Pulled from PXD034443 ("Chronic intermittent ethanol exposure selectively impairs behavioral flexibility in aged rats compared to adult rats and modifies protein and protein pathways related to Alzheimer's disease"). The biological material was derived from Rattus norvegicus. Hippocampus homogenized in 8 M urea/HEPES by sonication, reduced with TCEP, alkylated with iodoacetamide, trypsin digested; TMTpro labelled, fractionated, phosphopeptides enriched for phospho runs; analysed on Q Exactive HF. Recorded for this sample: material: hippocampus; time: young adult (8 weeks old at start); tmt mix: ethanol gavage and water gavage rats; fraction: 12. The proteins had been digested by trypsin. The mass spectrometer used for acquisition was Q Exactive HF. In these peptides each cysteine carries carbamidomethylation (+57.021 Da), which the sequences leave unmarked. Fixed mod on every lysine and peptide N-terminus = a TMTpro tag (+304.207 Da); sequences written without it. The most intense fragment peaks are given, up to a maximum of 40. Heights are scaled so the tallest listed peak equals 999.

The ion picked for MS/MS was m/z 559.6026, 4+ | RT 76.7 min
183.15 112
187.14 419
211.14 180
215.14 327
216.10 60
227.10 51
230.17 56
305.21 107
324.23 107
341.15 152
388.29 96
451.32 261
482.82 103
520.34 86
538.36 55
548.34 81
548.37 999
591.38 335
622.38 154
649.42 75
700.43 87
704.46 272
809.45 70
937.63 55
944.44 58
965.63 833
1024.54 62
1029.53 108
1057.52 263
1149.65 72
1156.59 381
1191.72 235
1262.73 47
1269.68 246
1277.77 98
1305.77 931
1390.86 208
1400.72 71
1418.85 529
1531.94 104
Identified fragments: y1 at 451.32 | y2 at 520.34 | y3 at 591.38 | y4 at 704.46 | b3 at 965.63 | b5 at 1191.72 | b6 at 1305.77 | b7 at 1418.85 | b8 at 1531.94 | a3 at 937.63 | a6 at 1277.77 | a7 at 1390.86 | PE internal at 227.10 | PEN internal at 341.15 | cleaved tag at 305.21
Proposed peptide: DLKPENLLLAS[-18.0106]K - probable, 85%
Modified residues: dehydration on S11
Monoisotopic mass: 2234.3820 Da
Backbone bonds with an ion: 8 of 11
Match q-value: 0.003
Measured neutral mass: 2234.381 Da